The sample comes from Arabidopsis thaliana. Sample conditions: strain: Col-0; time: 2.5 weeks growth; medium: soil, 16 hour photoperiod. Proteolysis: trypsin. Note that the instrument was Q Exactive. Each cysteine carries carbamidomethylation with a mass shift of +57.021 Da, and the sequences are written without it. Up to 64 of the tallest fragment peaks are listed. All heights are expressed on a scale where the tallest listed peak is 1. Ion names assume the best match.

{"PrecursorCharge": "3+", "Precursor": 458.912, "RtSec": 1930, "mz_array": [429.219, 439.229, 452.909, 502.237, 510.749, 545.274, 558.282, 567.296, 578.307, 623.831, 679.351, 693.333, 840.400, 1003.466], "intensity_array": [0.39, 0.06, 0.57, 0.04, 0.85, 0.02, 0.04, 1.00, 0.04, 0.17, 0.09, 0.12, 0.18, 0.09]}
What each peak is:
- 429.219: y6++
- 439.229: y3
- 452.909: precursor-H2O+++
- 502.237: y7-NH3++
- 510.749: y7++
- 558.282: y8-H2O++
- 567.296: y8++
- 578.307: y4-NH3
- 623.831: y9++
- 693.333: y5-NH3
- 840.400: y6-NH3
- 1003.466: y7-NH3
Peptide: QLLYFDRYTR (99%)
Elemental formula: C64H95N17O17
Calculated monoisotopic mass: 1373.7092 Da
Intensity explained: 97%
Neutral mass: 1373.714 Da
Residues whose order the peaks leave open: F5-R7, Y8-R10